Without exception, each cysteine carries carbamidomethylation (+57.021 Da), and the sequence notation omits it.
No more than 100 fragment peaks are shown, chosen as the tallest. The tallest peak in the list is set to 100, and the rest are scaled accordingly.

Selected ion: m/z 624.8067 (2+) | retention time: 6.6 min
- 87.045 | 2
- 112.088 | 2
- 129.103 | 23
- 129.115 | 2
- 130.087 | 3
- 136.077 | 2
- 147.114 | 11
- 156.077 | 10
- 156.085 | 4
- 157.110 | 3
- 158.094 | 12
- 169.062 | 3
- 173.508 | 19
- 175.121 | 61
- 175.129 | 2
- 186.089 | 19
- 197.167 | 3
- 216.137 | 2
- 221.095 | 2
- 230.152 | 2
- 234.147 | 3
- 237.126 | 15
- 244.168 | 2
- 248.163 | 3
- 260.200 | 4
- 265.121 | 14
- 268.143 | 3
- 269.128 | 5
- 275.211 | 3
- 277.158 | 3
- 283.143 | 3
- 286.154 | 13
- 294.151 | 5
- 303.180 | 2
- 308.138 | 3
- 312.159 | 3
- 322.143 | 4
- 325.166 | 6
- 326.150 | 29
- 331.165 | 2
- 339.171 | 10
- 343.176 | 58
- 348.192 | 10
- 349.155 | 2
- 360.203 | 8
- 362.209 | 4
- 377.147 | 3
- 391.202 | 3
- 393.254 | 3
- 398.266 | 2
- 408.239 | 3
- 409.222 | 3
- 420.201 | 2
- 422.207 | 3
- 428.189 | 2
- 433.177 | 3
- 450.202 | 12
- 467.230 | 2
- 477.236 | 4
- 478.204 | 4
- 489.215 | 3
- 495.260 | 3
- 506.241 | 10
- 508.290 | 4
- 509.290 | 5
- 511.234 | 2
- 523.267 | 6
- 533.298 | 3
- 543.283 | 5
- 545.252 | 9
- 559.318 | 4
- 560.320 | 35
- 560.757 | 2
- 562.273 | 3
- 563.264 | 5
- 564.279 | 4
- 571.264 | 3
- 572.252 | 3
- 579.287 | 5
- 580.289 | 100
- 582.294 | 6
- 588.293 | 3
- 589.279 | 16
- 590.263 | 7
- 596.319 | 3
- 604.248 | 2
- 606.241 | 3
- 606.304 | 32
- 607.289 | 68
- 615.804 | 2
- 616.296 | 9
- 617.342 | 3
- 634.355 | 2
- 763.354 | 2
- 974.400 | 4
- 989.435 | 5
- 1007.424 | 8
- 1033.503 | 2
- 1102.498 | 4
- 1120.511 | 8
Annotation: 147.114 is y1 +K, 275.211 is y2 +K, 533.298 is y4 +EE, 763.354 is y6 +DD, 1007.424 is y8 +ED, 1120.511 is y9 +L, 560.757 is y9++, 974.400 is b8, 1102.498 is b9 +K, 129.103 is y1-H2O, 130.087 is y1-NH3, 615.804 is p-H2O++, 616.296 is p-NH3++
Potential peptides:
1) KLEDDDEEKK: 90%
Mods: none
Elemental formula: C51H85N13O23
Precursor error: +8.6 ppm
Intensity explained: 10%
Backbone bonds with an ion: 6 of 9
Measured neutral mass: 1247.599 Da

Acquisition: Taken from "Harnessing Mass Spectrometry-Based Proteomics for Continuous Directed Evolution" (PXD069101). The origin of the sample is Saccharomyces cerevisiae. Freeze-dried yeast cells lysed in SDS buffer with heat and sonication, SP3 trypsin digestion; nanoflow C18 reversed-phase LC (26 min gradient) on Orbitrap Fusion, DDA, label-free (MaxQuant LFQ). The sample: method: nano C18 LC, Orbitrap Fusion DDA, label-free. Digestion enzyme: trypsin. Frag. method: HCD.